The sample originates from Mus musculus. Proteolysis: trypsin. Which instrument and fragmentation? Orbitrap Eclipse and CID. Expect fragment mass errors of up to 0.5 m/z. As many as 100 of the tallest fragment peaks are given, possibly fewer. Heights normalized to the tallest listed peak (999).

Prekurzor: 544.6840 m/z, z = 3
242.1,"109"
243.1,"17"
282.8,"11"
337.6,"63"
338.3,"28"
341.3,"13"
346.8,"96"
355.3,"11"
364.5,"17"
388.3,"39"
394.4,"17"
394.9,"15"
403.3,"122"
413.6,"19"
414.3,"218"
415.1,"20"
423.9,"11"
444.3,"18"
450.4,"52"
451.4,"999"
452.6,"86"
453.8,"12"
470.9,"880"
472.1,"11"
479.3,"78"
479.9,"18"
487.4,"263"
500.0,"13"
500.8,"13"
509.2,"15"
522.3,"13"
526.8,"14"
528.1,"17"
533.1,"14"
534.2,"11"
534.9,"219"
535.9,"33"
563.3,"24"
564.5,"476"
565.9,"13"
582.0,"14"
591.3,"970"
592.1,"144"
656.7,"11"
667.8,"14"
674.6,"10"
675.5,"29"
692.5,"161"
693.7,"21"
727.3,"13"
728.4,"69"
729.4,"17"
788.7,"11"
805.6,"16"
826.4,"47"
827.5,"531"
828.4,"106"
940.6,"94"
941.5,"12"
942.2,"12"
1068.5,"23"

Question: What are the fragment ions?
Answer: 346.8: y3++, 403.3: y4++, 414.3: b4++, 451.4: y1, 452.6: y5++, 470.9: b5++, 534.9: b6++, 563.3: b2-H2O, 564.5: y2, 591.3: b7++, 675.5: y3-NH3, 692.5: y3, 728.4: b3, 729.4: b3 isotope, 827.5: b4, 828.4: b4 isotope, 940.6: b5, 941.5: b5 isotope, 1068.5: b6

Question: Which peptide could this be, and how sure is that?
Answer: (tmtpro)-YLFVLQLK(tmtpro) (prob. 99%)

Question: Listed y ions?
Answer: y1, y2, y3, y4 and y5.